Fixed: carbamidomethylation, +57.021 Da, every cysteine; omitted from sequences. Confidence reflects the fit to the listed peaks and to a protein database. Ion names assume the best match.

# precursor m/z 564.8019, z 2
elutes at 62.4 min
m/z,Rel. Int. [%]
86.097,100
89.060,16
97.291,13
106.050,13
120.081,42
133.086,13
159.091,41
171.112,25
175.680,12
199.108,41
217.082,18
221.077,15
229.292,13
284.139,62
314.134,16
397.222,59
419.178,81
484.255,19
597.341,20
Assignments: 106.050 [y1] | 221.077 [y2] | 419.178 [y4] | 484.255 [b4] | 597.341 [b5] | 171.112 [internal-PT-CO] | 199.108 [internal-PT] | 217.082 [internal-TD] | 284.139 [internal-PW] | 314.134 [internal-PTD] | 397.222 [internal-PWL] | 86.097 [immonium L/I] | 159.091 [immonium W]
Proposed peptides:
* LSPWLIPTDS, secure, 99%
Theoretical neutral mass: 1127.5863 Da | Precursor error: +2.6 ppm | Bonds covered: 5 of 9 | Measured neutral mass: 1127.589 Da

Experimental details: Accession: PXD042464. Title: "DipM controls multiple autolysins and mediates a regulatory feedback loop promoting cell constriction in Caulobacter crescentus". Biological source: Caulobacter vibrioides. Conditions of this sample: strain: NA1000 derivative; material: cells; extract: anti-FLAG co-immunoprecipitation after formaldehyde crosslinking. Proteins were subjected to digestion with trypsin. MS/MS on Q Exactive Plus, fragmentation by HCD.